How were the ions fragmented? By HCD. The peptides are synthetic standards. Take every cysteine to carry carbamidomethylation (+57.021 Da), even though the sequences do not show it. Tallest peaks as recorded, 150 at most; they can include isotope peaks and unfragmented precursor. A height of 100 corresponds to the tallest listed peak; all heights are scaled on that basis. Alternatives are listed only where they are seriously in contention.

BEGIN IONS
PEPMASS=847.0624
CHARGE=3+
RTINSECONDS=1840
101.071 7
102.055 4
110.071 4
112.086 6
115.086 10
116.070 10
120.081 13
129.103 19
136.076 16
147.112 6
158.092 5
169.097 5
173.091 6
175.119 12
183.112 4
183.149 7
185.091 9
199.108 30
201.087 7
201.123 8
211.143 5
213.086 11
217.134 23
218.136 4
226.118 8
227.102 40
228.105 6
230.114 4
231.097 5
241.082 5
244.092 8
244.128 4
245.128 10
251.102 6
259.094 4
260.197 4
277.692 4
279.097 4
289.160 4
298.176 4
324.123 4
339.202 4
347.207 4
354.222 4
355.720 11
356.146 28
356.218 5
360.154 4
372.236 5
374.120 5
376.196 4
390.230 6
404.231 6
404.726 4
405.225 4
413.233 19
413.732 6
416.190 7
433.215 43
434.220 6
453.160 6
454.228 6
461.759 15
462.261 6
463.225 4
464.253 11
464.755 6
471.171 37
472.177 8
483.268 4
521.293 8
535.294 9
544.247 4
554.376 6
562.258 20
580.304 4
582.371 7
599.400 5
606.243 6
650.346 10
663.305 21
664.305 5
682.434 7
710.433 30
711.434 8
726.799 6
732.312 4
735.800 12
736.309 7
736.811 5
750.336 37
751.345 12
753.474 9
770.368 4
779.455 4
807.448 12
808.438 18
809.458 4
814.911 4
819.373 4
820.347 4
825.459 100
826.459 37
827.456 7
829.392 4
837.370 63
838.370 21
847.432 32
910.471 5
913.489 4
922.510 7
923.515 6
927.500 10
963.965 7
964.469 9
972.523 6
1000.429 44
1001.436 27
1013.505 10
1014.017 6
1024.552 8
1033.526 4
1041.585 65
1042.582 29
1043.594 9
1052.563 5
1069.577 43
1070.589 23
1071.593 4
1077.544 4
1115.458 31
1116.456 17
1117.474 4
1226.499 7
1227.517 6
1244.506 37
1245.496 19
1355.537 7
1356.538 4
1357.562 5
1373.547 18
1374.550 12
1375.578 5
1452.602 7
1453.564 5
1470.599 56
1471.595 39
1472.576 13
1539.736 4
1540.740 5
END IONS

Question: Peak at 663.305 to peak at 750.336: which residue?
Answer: That is a gap of 87.031, so it matches serine (S) (residue mass 87.032).

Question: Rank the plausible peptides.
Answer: {"RKSPLQDPFPEEDYSSTEGSGGR": "near certain"}

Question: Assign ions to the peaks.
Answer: 825.459 b7, 1041.585 a9, 837.370 y9, 1470.599 y14, 1000.429 y10, 433.215 y5, 1069.577 b9, 227.102 internal PE, 1471.595 y14 iso1, 826.459 b7 iso1, 750.336 y8, 471.171 internal PEED, 1244.506 y12, 1115.458 y11, 710.433 b6, 199.108 internal PE-CO, 1042.582 a9 iso1, 356.146 internal PEE, 1001.436 y10 iso1, 1070.589 b9 iso1, 217.134 internal PF-CO, 838.370 y9 iso1, 663.305 y7, 562.258 y6, 413.233 b7++, 808.438 b7-NH3, 1373.547 y13, 1116.456 y11 iso1, 136.076 Y immonium, 461.759 b8++, 120.081 F immonium, 807.448 b7-H2O, 751.345 y8 iso1, 1374.550 y13 iso1, 175.119 y1, 735.800 y14++, 213.086 internal DP, 355.720 b6++, 245.128 internal PF, 1043.594 a9 iso2, 535.294 b9++, 185.091 internal SP, 244.092 internal QD, 472.177 internal PEED iso1, 711.434 b6 iso1, 183.149 internal PL-CO, 922.510 b8, 582.371 b5, 416.190 y5-NH3, 101.071 Q immonium, 682.434 a6, 1226.499 y12-H2O, 1355.537 y13-H2O, 827.456 b7 iso2, 112.086 R-NH3 immonium, 462.261 b8++ iso1, 251.102 internal YS, 413.732 b7++ iso1, 453.160 internal DYSS, 923.515 b8 iso1, 454.228 internal PLQD, 434.220 y5 iso1, 554.376 a5, 228.105 internal PE iso1, 404.231 b7-H2O++, 726.799 y14-H2O++, 372.236 b3, 356.218 b6++ iso1, 664.305 y7 iso1, 158.092 y1-NH3, 241.082 internal EE-H2O, 1453.564 y14-NH3, 1540.740 b13 iso1, 211.143 internal PL, 231.097 internal TE, 374.120 internal EED, 360.154 internal DPF, 218.136 internal PF-CO iso1, 1356.538 y13-H2O iso1, 1071.593 b9 iso2, 102.055 E immonium, 544.247 y6-H2O, 339.202 internal PLQ, 347.207 b6-NH3++, 259.094 internal EE, 279.097 internal DY, 820.347 y9-NH3, 289.160 y3, 376.196 y4, 1539.736 b13, 298.176 internal SPL, 354.222 b3-H2O

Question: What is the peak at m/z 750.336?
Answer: m/z: 750.336 | Ion: y8 | Description: the last 8 residues (STEGSGGR), charge 1+

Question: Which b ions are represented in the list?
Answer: b3, b5, b6, b7, b8, b9 and b13.